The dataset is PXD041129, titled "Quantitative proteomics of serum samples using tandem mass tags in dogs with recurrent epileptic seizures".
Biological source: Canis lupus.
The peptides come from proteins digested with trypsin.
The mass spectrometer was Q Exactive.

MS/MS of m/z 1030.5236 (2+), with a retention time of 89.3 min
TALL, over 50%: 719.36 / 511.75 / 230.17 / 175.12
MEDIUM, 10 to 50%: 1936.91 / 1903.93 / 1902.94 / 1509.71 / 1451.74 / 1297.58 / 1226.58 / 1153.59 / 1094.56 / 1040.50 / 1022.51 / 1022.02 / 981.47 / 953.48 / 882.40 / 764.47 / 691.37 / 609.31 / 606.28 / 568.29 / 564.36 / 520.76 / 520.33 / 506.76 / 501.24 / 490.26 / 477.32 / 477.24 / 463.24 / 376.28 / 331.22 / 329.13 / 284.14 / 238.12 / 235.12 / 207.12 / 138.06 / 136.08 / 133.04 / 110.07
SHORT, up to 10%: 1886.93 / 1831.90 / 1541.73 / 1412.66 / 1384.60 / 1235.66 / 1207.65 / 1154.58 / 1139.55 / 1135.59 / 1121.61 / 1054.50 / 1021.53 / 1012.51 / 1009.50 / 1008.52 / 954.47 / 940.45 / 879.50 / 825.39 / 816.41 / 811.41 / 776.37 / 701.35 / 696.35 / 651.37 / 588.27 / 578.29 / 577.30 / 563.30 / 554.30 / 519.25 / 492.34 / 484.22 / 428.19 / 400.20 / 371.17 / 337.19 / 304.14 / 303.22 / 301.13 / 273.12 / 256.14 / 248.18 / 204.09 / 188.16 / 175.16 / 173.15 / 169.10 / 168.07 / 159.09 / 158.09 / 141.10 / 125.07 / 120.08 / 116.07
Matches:
1. (tmt)-TYDSEGVILYAESLDR: 99%
Chemical formula: C88[13C]4H143N20[15N]O32
Theoretical neutral mass: 2059.0313 Da
Precursor error: +0.7 ppm
Share of listed intensity explained: 28%
Bonds covered: 10 of 15
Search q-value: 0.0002
Peak labels: 175.12 -> y1 +R; 490.26 -> y4 +SLD; 1235.66 -> y11; 1451.74 -> y13 +SE; 331.22 -> b1 +(tmt)-T; 609.31 -> b3 +YD; 696.35 -> b4 +S; 825.39 -> b5 +E; 882.40 -> b6 +G; 981.47 -> b7 +V; 1094.56 -> b8 +I; 1207.65 -> b9 +L; 158.09 -> y1-NH3; 273.12 -> y2-NH3; 303.22 -> a1; 953.48 -> a7; 1021.53 -> precursor-H2O^2; 136.08 -> immonium Y; 230.17 -> whole tag; 1022.02 -> precursor-H2O^2 13C